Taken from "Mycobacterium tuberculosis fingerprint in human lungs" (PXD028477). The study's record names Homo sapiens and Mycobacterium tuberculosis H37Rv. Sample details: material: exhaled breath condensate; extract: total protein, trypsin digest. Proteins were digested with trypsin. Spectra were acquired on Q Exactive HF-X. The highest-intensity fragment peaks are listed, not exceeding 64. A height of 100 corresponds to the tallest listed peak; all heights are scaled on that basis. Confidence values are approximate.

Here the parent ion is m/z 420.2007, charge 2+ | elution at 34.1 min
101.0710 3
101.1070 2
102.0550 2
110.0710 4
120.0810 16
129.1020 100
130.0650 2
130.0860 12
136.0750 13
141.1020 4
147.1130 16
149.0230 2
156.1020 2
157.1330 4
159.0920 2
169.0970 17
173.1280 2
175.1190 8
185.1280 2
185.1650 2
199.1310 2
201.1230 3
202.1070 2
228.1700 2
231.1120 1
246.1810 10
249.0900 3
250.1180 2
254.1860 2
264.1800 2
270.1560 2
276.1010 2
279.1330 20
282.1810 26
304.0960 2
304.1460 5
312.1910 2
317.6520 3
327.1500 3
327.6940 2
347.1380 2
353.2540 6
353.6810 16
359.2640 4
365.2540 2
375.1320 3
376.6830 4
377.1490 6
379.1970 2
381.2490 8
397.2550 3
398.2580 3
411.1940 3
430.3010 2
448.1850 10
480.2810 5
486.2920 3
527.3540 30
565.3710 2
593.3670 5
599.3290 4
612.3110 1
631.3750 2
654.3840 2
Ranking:
1. TM[Oxidation]QALPY (prob. 0.45)
2. anything else (prob. 0.55)
Measured neutral mass: 838.387 Da
Explained peaks: 279.13: y2, 249.09: b2, 377.15: b3, 448.19: b4, 411.19: prec-H2O++, 101.07: Q immonium, 136.08: Y immonium